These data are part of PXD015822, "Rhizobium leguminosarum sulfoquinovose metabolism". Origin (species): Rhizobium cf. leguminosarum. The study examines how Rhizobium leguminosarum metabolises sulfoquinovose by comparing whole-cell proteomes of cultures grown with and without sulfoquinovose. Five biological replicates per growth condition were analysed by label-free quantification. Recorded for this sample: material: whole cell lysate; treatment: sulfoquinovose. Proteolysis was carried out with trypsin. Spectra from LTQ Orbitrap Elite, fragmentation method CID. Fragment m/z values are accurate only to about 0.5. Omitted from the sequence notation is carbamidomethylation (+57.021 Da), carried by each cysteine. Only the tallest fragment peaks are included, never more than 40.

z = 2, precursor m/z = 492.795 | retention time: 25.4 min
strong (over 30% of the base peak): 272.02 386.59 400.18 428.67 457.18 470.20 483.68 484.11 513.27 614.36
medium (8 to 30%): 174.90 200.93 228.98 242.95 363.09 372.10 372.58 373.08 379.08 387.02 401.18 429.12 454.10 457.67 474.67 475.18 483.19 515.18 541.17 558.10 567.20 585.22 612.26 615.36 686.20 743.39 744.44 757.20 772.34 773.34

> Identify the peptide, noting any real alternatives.
AGLETLKPR [firm]

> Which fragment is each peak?
174.90 -> y1, 272.02 -> y2, 400.18 -> y3, 513.27 -> y4, 614.36 -> y5, 743.39 -> y6, 428.67 -> y7²⁺, 457.18 -> y8²⁺, 585.22 -> b6, 454.10 -> b5-H2O, 567.20 -> b6-H2O, 483.68 -> parent-H2O²⁺, 401.18 -> y3+i, 615.36 -> y5+i, 744.44 -> y6+i